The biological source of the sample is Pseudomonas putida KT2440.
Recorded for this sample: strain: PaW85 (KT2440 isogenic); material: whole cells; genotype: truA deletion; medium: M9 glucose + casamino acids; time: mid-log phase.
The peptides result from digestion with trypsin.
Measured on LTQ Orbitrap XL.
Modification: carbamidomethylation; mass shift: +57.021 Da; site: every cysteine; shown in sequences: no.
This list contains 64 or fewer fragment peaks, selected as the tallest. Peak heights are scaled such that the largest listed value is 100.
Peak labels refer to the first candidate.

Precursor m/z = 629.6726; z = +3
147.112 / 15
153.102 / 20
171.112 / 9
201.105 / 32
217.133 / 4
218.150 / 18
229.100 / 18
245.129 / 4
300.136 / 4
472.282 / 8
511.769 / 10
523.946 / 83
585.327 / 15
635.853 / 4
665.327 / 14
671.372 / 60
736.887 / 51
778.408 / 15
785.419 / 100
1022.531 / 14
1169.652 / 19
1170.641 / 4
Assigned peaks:
- y1 +K, 147.112
- y2 +A, 218.150
- y8++, 472.282
- y10 +PE, 1169.652
- y10++, 585.327
- y11++ +T, 635.853
- y12++ +A, 671.372
- y13++ +M, 736.887
- y14++ +P, 785.419
- y14+++, 523.946
- b2 +LG, 171.112
- b2-H2O, 153.102
- PM-CO internal, 201.105
- FP-CO internal, 217.133
- PM internal, 229.100
- FP internal, 245.129
- PMA internal, 300.136
Best hit: LGFPMATPELRDEVLAK (99%)
Chemical formula: C85H139N21O25S
Monoisotopic mass: 1885.9972 Da
Precursor error: -0.6 ppm
Share of listed intensity explained: 89%
Backbone bonds with an ion: 9 of 16
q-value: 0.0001
Source protein: Glycine--tRNA ligase alpha subunit (glyQ, Q88RR8)
Species: Pseudomonas putida